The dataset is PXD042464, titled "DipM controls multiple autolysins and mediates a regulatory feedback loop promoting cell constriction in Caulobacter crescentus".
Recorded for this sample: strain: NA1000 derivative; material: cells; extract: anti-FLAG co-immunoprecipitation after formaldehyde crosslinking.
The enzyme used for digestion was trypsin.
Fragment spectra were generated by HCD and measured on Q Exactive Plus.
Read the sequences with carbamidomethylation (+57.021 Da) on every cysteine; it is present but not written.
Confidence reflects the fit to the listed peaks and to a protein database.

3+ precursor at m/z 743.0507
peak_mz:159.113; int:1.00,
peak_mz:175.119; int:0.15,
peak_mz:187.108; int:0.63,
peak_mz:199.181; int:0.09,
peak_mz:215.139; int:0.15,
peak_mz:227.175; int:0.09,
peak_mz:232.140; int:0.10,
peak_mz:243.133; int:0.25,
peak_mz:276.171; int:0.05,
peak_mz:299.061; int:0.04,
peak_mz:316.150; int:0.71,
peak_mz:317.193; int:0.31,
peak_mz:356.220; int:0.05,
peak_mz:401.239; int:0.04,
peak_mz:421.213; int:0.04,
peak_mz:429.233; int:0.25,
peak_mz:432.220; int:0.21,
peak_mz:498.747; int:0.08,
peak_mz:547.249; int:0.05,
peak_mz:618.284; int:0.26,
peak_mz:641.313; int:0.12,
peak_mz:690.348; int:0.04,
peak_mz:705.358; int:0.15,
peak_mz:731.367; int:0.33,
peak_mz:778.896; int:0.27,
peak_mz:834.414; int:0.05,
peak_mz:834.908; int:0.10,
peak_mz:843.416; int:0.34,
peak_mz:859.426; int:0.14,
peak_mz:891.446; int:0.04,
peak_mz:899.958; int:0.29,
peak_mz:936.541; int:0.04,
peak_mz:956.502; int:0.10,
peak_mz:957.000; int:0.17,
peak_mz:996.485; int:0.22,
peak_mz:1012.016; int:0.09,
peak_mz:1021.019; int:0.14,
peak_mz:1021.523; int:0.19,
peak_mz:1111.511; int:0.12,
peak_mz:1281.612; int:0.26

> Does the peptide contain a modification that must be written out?
No, nothing to report.

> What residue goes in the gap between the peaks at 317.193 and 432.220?
They sit 115.027 apart, and that matches aspartate (D) (residue mass 115.027).

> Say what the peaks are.
* 175.119 = y1 +R
* 317.193 = y3 +AA
* 432.220 = y4 +D
* 547.249 = y5 +D
* 618.284 = y6 +A
* 731.367 = y7 +L
* 859.426 = y8 +Q
* 996.485 = y9 +H
* 498.747 = y9^2+
* 1111.511 = y10 +D
* 1281.612 = y12 +GL
* 641.313 = y12^2+
* 705.358 = y13^2+ +K
* 778.896 = y14^2+ +F
* 843.416 = y15^2+ +E
* 899.958 = y16^2+ +I
* 956.502 = y17^2+ +L
* 1021.019 = y18^2+ +E
* 187.108 = b2 +SV
* 316.150 = b3 +E
* 429.233 = b4 +L
* 421.213 = y8-H2O^2+
* 834.414 = y15-H2O^2+
* 834.908 = y15-NH3^2+
* 891.446 = y16-NH3^2+
* 1012.016 = y18-H2O^2+
* 159.113 = a2
* 401.239 = a4
* 199.181 = internal LI-CO
* 215.139 = internal EL-CO
* 227.175 = internal LI
* 243.133 = internal EL
* 276.171 = internal FK
* 356.220 = internal ELI
* 957.000 = y17^2+ isotope
* 1021.523 = y18^2+ isotope

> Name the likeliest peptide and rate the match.
SVELIEFKGLDHQLADDAAR - 99%

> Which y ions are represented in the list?
y1, y3, y4, y5, y6, y7, y8, y9, y10, y12, y13, y14, y15, y16, y17 and y18.